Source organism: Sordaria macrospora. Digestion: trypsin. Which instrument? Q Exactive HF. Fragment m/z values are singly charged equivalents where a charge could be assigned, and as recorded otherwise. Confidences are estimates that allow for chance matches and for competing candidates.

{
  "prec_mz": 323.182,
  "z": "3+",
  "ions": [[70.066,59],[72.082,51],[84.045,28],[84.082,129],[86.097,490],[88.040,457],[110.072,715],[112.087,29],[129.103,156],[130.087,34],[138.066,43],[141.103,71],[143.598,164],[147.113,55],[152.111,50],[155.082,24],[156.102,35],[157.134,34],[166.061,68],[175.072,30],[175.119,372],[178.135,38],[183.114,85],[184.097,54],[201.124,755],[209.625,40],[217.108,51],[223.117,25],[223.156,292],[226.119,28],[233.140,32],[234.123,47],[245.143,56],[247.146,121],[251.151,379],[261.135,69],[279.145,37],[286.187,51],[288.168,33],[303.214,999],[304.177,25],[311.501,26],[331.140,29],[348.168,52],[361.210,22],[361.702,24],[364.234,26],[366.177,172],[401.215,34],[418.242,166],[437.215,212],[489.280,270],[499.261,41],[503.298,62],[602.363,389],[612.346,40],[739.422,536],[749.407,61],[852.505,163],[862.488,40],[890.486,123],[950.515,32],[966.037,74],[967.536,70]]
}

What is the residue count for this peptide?
8 residues in total.

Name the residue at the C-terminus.
The residue is arginine (R).

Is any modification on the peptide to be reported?
None to report.

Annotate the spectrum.
Imm-K-NH3 84.082
Imm-L/I 86.097
a1 88.040
Imm-H 110.072
Imm-R-NH3 112.087
y2-NH3^2 143.598
y2^2 152.111
y1 175.119
a2 201.124
y3^2 209.625
int. LH-CO 223.156
y4^2 245.143
y6^3 247.146
int. LH 251.151
y2-NH3 286.187
y2 303.214
b3-H2O 348.168
y6-H2O^2 361.210
y6-NH3^2 361.702
int. LHL 364.234
b3 366.177
y3-NH3 401.215
y3 418.242
int. HLAD 437.215
y4 489.280
y5 602.363
y6 739.422
y7 852.505
parent 967.536

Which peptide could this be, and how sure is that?
DLHLADKR - almost certain